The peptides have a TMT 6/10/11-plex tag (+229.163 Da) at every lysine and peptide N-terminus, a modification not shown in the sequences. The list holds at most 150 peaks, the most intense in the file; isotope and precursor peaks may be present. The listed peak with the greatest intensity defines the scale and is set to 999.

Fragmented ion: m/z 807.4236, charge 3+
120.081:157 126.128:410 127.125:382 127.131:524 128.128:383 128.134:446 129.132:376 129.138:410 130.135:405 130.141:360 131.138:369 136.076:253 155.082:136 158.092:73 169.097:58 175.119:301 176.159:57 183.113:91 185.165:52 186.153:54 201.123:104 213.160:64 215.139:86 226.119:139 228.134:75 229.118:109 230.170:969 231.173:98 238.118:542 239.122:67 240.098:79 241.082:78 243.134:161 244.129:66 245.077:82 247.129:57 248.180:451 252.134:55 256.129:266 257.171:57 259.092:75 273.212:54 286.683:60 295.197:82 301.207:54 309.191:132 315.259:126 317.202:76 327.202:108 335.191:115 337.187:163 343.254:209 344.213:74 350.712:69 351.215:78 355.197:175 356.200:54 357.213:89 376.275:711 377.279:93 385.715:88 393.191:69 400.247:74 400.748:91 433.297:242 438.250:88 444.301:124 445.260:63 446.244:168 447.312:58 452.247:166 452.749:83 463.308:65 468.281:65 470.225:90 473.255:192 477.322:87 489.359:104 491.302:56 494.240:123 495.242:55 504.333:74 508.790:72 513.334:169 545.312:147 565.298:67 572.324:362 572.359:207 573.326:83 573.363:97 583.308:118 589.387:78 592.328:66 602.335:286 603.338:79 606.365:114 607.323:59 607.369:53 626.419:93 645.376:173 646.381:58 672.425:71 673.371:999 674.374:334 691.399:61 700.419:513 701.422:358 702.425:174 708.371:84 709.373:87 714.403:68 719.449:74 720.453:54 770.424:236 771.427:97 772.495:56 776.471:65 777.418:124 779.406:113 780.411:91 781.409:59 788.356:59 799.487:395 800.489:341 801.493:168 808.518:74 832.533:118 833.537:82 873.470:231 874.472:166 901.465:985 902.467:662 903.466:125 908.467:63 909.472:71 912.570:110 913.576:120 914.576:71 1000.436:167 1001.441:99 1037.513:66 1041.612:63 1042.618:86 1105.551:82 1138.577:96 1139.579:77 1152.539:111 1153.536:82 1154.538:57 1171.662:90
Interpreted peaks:
y1: 175.119
y3: 393.191
y4: 494.240
y5: 607.323
y6: 708.371
y7: 779.406
b1: 343.254
b2: 444.301
b3: 572.359
b4: 700.419
b5: 799.487
b6: 912.570
b7: 1041.612
y1-NH3: 158.092
a1: 315.259
a4: 672.425
tag ion: 230.170
tag reporter: 126.128
tag reporter: 127.125
tag reporter: 127.131
tag reporter: 128.128
tag reporter: 128.134
tag reporter: 129.132
tag reporter: 129.138
tag reporter: 130.135
tag reporter: 130.141
tag reporter: 131.138
tag ion M+1: 231.173
y4 M+1: 495.242
b3 M+1: 573.363
b4 M+1: 701.422
b4 M+2: 702.425
y7 M+1: 780.411
y7 M+2: 781.409
b5 M+1: 800.489
b5 M+2: 801.493
b6 M+1: 913.576
b6 M+2: 914.576
Interpretation: ITQQVIEEVDEQATITSMR
Est. probability: 99%
PTMs: only the fixed ones | Formula: C99[13C]4H175N26[15N]O37S | Precursor error: +0.9 ppm | Intensity explained: 38% | Cleavages seen: 13 of 18 | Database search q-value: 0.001 | Neutral mass: 2419.249 Da | Stretches of unproven order: E8-Q12, S17-M18

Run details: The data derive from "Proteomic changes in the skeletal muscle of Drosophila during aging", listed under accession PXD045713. The sample was prepared from Drosophila melanogaster. Sample conditions: run type: fraction series; strain: w1118; material: thorax (skeletal muscle), male; mixed conditions: age 1 week and 8 weeks; fraction: 9. Proteins were proteolysed with trypsin. Instrument used: Orbitrap Fusion. Fragmentation used: HCD.